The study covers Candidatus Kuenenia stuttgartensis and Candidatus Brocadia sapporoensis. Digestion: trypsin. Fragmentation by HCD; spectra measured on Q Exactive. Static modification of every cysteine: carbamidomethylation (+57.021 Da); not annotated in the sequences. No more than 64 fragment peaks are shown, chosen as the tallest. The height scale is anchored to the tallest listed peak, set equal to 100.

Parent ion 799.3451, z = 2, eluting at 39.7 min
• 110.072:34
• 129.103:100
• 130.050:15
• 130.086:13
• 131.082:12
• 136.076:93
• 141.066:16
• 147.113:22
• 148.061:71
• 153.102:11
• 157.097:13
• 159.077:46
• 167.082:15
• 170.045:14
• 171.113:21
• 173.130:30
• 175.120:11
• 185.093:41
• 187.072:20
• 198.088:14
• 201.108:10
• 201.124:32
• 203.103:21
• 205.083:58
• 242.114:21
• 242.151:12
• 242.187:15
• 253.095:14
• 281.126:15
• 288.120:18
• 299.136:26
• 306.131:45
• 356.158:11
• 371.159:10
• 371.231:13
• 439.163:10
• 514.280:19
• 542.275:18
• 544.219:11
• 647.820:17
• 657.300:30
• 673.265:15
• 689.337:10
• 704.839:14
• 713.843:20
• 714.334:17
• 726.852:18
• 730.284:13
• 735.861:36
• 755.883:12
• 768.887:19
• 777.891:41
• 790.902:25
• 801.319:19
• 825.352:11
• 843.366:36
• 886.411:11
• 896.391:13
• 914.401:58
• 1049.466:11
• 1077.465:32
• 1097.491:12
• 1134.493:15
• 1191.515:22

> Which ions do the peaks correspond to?
148.061 → y(1)
205.083 → y(2)
306.131 → y(3)
171.113 → b(2)
242.151 → b(3)
542.275 → b(5)
657.300 → b(6)
714.334 → b(7)
843.366 → b(8)
914.401 → b(9)
1077.465 → b(10)
1134.493 → b(11)
1191.515 → b(12)
130.050 → y(1)-H2O
187.072 → y(2)-H2O
288.120 → y(3)-H2O
153.102 → b(2)-H2O
825.352 → b(8)-H2O
896.391 → b(9)-H2O
514.280 → a(5)
886.411 → a(9)
131.082 → internal GT-CO
141.066 → internal GT-H2O
159.077 → internal GT
185.093 → internal TT-H2O
203.103 → internal TT
253.095 → internal HD
110.072 → immonium H
136.076 → immonium Y

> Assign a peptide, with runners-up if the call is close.
IGAYHDGEAYGGTTGE
Assignment confidence: 0.99

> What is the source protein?
Hydrazine dehydrogenase (kustc0694, Q1PW30, Kuenenia stuttgartiensis), residues 406 to 421 (not unique: other genes encoding it, 1).